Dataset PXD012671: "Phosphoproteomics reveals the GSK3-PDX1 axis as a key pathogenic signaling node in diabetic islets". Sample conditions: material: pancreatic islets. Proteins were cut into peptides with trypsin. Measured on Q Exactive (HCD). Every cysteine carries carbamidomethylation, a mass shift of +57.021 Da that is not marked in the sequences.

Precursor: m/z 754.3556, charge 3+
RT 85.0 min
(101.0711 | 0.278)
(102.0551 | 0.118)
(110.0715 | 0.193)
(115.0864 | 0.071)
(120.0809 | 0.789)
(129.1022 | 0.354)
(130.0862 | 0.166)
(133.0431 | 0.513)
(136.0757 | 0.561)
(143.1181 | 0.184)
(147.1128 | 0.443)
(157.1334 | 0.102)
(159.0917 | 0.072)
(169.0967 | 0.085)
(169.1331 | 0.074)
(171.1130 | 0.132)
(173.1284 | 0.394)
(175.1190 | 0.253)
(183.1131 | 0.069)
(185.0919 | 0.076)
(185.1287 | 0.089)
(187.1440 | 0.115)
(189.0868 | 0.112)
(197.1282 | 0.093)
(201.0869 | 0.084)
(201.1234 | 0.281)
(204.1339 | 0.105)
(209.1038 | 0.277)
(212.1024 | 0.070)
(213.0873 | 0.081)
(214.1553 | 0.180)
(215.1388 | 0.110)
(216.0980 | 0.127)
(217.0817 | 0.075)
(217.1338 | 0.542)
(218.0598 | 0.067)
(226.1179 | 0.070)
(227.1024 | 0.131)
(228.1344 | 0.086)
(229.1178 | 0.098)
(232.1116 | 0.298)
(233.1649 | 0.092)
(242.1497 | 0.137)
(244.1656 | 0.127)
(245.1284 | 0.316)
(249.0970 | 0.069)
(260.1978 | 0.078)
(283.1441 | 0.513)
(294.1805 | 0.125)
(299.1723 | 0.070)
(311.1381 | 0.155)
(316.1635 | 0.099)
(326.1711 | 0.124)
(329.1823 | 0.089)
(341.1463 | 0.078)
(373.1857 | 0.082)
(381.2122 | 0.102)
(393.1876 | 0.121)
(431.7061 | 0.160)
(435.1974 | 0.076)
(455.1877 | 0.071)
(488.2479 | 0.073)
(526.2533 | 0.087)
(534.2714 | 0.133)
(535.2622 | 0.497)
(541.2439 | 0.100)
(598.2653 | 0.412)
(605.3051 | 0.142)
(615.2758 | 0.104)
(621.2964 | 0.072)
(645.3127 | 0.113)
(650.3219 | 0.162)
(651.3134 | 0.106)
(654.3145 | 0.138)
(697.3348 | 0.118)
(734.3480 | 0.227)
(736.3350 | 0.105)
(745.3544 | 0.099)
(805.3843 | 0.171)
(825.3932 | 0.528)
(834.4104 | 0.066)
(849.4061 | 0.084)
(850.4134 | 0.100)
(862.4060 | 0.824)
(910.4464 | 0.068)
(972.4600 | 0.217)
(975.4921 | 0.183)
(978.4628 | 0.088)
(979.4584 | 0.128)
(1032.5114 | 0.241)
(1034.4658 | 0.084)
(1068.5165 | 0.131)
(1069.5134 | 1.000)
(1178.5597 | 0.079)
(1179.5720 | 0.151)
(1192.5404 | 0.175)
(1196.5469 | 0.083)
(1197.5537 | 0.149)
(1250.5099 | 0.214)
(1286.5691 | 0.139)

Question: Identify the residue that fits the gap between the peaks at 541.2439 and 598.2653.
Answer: A difference of 57.0214 is observed; it matches glycine (G), residue mass 57.0215.

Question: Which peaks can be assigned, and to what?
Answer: 147.1128 y1 +K | 294.1805 y2 +F | 381.2122 y3 +S | 541.2439 y4 +C | 598.2653 y5 +G | 697.3348 y6 +V | 825.3932 y8 +AG | 972.4600 y9 +F | 1069.5134 y10 +P | 535.2622 y10²⁺ | 615.2758 y11²⁺ +C | 1286.5691 y12 +G | 978.4628 y19²⁺ | 209.1038 b2 +AH | 435.1974 b4 +PE | 534.2714 b5 +V | 605.3051 b6 +A | 734.3480 b7 +E | 805.3843 b8 +A | 862.4060 b9 +G | 431.7061 b9²⁺ | 975.4921 b10 +I | 488.2479 b10²⁺ | 1032.5114 b11 +G | 1192.5404 b12 +C | 129.1022 y1-H2O | 130.0862 y1-NH3 | 526.2533 y10-H2O²⁺ | 745.3544 b15-H2O²⁺ | 834.4104 a9 | 143.1181 VA-CO internal | 171.1130 VA internal | 201.0869 AE internal | 201.1234 EV-CO internal | 217.1338 PF-CO internal | 218.0598 GC internal | 227.1024 PE internal | 228.1344 GIG internal | 229.1178 EV internal | 242.1497 AGI internal | 245.1284 PF internal | 299.1723 AGIG internal | 316.1635 PFA internal | 326.1711 PEV internal | 373.1857 PFAG internal | 102.0551 E immonium | 110.0715 H immonium | 120.0809 F immonium | 133.0431 C(cam) immonium

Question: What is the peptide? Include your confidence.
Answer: AHPEVAEAGIGCPFAGVGCSFK, probability 99%

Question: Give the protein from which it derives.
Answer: TNF receptor-associated factor 1 (TRAF1, Q13077, Homo sapiens), residues 77 to 98.

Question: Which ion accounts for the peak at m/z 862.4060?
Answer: The peak at m/z 862.4060 is b9: the first 9 residues (AHPEVAEAG), charge 1+.

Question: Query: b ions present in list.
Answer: b2, b4, b5, b6, b7, b8, b9, b10, b11 and b12.

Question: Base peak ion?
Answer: At m/z 1069.5134: y10, corresponding to the last 10 residues (PFAGVGCSFK), charge 1+.